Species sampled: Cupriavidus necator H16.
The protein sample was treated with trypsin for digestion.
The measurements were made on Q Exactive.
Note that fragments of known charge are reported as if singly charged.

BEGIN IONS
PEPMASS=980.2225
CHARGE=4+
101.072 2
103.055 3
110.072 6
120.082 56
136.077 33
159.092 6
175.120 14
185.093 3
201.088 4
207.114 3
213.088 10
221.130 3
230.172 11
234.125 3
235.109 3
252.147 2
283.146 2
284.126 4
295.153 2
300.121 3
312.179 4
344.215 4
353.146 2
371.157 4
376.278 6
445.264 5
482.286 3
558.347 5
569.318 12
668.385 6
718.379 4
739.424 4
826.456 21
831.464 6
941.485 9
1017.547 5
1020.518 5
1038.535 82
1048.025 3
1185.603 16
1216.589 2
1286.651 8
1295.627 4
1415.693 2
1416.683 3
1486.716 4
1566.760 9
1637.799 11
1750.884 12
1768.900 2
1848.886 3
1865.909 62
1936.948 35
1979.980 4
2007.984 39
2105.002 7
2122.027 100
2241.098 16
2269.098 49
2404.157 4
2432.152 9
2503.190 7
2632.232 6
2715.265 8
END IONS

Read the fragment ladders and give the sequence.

The neutral mass calculated from the precursor m/z 980.2225 and charge 4+ is 3916.861 Da.

y fragments, read from the C-terminus, starting with one water and one proton (19.018):
y1 175.120: +156.102 = R
y2 312.179: +137.059 = H
y4 482.286: +170.107 = a gap that may be A + V, or G + L/I (this step gives no order)
y5 569.318: +87.032 = S
y6 668.385: +99.067 = V
y7 739.424: +71.039 = A
y8 826.456: +87.032 = S
y9 941.485: +115.029 = D
y10 1038.535: +97.050 = P
y11 1185.603: +147.068 = F
y12 1286.651: +101.048 = T
y13 1415.693: +129.042 = E
How far from the last y ion to MH+? 2502.18 = an unread stretch

b series from the N-terminal end, starting value H+ (1.007):
b1 344.215: +343.208 = N with the terminal +229.16
b2 445.264: +101.049 = T
b3 558.347: +113.083 = L/I
b4 718.379: +160.032 = C(+57.02)
b5 831.464: +113.085 = L/I
b6 1017.547: +186.083 = W
b8 1295.627: +278.080 = a gap that may be D + Y, or M + M(+15.99) (this step gives no order)
b10 1566.760: +271.133 = a gap that may be D + R (this step gives no order)
b11 1637.799: +71.039 = A
b12 1750.884: +113.085 = L/I
b13 1865.909: +115.025 = D
b14 1936.948: +71.039 = A
b15 2007.984: +71.036 = A
b16 2122.027: +114.043 = N
b17 2269.098: +147.071 = F
b18 2432.152: +163.054 = Y
b19 2503.190: +71.038 = A
b20 2632.232: +129.042 = E

These steps get as far as (+229.16)-NTLC(+57.02)LW{278.080}{271.133}ALDAANFYAETFPDSAVS{170.107}HR, leaving the gaps open. Mass does not tell L from I, so L stands for either.

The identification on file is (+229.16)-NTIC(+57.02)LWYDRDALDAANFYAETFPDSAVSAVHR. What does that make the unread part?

YD accounts for the 278.080 gap (calc. 278.090).
RD accounts for the 271.133 gap (calc. 271.128).
AV accounts for the 170.107 gap (calc. 170.106).
The whole peptide comes to 3916.868 Da, against 3916.861 measured.

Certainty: 0.99
Identified fragments: y1 175.120, y2 312.179, y4 482.286, y5 569.318, y6 668.385, y7 739.424, y8 826.456, y9 941.485, y10 1038.535, y11 1185.603, y12 1286.651, y13 1415.693, b1 344.215, b2 445.264, b3 558.347, b4 718.379, b5 831.464, b6 1017.547, b8 1295.627, b10 1566.760, b11 1637.799, b12 1750.884, b13 1865.909, b14 1936.948, b15 2007.984, b16 2122.027, b17 2269.098, b18 2432.152, b18 2+ 1216.589, b19 2503.190, b20 2632.232, y2-NH3 295.153, y10-H2O 1020.518, b13-NH3 1848.886, b16-NH3 2105.002, b21-H2O 2715.265, a15 1979.980, a17 2241.098, a18 2404.157, internal PD-CO 185.093, internal AE 201.088, internal YA-CO 207.114, internal PD 213.088, internal YA 235.109, internal PDS 300.121, internal PDSA 371.157, imm. H 110.072, imm. F 120.082, imm. Y 136.077, imm. W 159.092, whole tag 230.172